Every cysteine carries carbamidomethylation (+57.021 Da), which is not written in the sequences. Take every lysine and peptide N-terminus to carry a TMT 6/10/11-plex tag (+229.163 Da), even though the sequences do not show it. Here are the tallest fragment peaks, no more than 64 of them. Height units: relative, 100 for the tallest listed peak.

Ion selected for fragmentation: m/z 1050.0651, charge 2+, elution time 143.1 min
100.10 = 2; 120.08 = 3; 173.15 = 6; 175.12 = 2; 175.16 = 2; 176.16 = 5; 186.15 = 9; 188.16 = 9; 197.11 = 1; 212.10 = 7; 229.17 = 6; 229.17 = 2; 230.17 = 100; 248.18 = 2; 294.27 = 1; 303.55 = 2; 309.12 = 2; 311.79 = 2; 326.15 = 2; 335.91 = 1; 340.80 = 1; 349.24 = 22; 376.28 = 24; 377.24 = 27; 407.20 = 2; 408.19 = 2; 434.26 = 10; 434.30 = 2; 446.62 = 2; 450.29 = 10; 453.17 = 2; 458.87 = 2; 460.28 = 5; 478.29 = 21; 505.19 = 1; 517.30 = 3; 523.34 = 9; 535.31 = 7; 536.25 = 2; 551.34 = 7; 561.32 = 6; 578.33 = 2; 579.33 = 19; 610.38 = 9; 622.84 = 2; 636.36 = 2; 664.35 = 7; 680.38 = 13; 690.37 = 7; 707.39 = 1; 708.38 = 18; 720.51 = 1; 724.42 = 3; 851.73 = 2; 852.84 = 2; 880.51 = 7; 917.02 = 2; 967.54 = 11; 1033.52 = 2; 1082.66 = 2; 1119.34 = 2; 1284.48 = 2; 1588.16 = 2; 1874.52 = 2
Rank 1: FTTEPNNVSGVNSFK
Estimated probability: 0.99
Modified residues: only the fixed ones | Theoretical neutral mass: 2098.1101 Da | Precursor mass error: +2.7 ppm | Bonds covered: 11 of 14
Peak labels:
* 120.08 = imm. F
* 212.10 = int PN
* 230.17 = cleaved tag
* 326.15 = int PNN
* 349.24 = a1
* 376.28 = y1
* 377.24 = b1
* 450.29 = a2
* 460.28 = b2-H2O
* 478.29 = b2
* 523.34 = y2
* 551.34 = a3
* 561.32 = b3-H2O
* 579.33 = b3
* 610.38 = y3
* 680.38 = a4
* 690.37 = b4-H2O
* 707.39 = y4-NH3
* 708.38 = b4
* 724.42 = y4
* 880.51 = y6
* 967.54 = y7
* 1033.52 = b7

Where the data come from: The sample is from Emiliania huxleyi. Enzymatic digestion was performed using trypsin. Precursors were fragmented using HCD; instrument: Q Exactive HF.